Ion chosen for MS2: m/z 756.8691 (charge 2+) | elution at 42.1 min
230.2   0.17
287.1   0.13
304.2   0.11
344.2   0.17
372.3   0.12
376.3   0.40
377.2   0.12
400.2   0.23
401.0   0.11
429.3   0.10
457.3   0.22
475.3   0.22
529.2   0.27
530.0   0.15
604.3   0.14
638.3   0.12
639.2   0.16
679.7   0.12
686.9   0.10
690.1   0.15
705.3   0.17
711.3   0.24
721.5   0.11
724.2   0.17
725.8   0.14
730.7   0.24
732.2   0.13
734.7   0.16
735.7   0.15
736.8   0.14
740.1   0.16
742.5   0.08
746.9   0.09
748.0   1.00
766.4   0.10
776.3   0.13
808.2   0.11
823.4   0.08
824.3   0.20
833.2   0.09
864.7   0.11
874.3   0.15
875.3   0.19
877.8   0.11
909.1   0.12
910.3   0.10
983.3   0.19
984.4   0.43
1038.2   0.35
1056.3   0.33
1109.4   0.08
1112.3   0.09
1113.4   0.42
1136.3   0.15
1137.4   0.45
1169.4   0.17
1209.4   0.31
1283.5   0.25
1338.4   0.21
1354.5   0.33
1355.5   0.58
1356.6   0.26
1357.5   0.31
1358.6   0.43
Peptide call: (+229.16)-NIFTAGC(+57.02)SEER, high, 99%
Elemental formula: C60[13C]4H102N17[15N]O22S | Monoisotopic mass: 1511.7241 Da | Mass error: -0.3 ppm | Backbone bonds with an ion: 8 of 10 | Source protein: Granule associated Rac and RHOG effector 1 (Garre1, Q8C5X1) | Taxon: Mus musculus | Measured neutral mass: 1511.724 Da
Ions assigned: y(2)-NH3 at 287.1, y(2) at 304.2, b(1) at 344.2, a(2) at 429.3, b(2) at 457.3, b(3) at 604.3, b(4) at 705.3, p-H2O++ at 748.0, b(5) at 776.3, y(7) at 808.2, b(6) at 833.2, y(8) at 909.1, y(9) at 1056.3, y(10) at 1169.4, b(9) at 1209.4, b(10) at 1338.4

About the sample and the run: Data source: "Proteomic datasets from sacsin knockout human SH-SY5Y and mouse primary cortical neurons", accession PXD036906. The sample originates from Mus musculus. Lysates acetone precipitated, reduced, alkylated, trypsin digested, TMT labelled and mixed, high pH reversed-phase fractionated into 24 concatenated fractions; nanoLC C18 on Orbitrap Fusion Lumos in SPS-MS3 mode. Cleavage enzyme: trypsin. Which fragmentation method? CID. Fragment m/z values are accurate only to about 0.5.